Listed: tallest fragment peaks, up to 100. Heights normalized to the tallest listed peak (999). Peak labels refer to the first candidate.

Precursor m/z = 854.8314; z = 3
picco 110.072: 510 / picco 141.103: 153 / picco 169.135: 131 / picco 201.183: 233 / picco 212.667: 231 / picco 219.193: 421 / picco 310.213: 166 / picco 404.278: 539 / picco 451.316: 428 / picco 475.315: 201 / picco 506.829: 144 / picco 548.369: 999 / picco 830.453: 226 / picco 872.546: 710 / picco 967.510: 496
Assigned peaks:
* 451.316 = y1
* 548.369 = y2
* 872.546 = y5
* 404.278 = b1
* 475.315 = b2
* 830.453 = b5
* 967.510 = b6
* 310.213 = int(PVL)
* 110.072 = H immonium
Call: [iTRAQ8plex]-VAPEEHPVLLTEAPLNPK[iTRAQ8plex] - 90%
Mods: an iTRAQ 8-plex tag on the N-terminus and an iTRAQ 8-plex tag on K18
Formula: C103[13C]14H192N28[15N]2O33
Mass error: +1.8 ppm
Cleavages seen: 7 of 17
Measured neutral mass: 2561.472 Da
Order not shown by the fragments: P3-E5, P7-A13, P14-N16

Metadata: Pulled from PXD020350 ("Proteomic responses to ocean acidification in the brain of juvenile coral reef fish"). The sample comes from Acanthochromis polyacanthus. Sample conditions: material: whole brain; time: juvenile, 5 weeks old; extract: protein, tryptic peptides, SCX fractionated; mixed channels: control and elevated CO2 (short-term, long-term, inter-generational) for sensitive and tolerant parental phenotypes. Proteolytic enzyme: trypsin. Data were collected on Q Exactive HF.